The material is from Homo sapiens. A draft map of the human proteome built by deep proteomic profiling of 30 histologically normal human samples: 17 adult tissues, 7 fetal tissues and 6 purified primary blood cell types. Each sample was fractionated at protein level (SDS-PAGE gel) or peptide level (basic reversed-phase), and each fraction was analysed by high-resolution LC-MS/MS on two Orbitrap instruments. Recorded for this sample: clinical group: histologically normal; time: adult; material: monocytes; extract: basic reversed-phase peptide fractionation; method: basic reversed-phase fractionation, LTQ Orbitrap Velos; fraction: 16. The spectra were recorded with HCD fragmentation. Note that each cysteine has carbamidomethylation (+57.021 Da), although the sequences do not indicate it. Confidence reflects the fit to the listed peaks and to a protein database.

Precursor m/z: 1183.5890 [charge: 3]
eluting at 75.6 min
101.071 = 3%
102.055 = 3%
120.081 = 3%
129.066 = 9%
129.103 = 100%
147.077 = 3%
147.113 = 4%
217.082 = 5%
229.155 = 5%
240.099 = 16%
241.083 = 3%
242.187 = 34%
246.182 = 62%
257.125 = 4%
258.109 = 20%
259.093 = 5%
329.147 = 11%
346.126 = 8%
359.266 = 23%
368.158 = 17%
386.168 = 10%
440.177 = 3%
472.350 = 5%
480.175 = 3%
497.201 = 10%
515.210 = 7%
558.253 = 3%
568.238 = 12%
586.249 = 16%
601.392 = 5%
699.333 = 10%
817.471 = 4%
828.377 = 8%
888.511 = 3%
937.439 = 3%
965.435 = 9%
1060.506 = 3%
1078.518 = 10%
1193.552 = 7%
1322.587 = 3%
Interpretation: EQQEAIEHIDEVQNEIDRLNEQASEEILKV - confident
Elemental formula: C149H242N42O58 | Theoretical neutral mass: 3547.7278 Da | Intensity explained: 74% | Species: Homo sapiens | Observed mass: 3547.745 Da
Labelled peaks:
imm Q	101.07
a1	102.06
internal SE	217.08
y2-NH3	229.16
b2-H2O	240.10
b2-NH3	241.08
internal LK	242.19
y2	246.18
internal QQ	257.13
b2	258.11
internal EE	259.09
internal QEA	329.15
internal SEE	346.13
y3	359.27
b3-H2O	368.16
b3	386.17
y4	472.35
b4-H2O	497.20
b4	515.21
a5	558.25
b5-H2O	568.24
b5	586.25
y5	601.39
b6	699.33
y7	817.47
b7	828.38
y8	888.51
a8	937.44
b8	965.44
b9-H2O	1060.51
b9	1078.52
b10	1193.55
b11	1322.59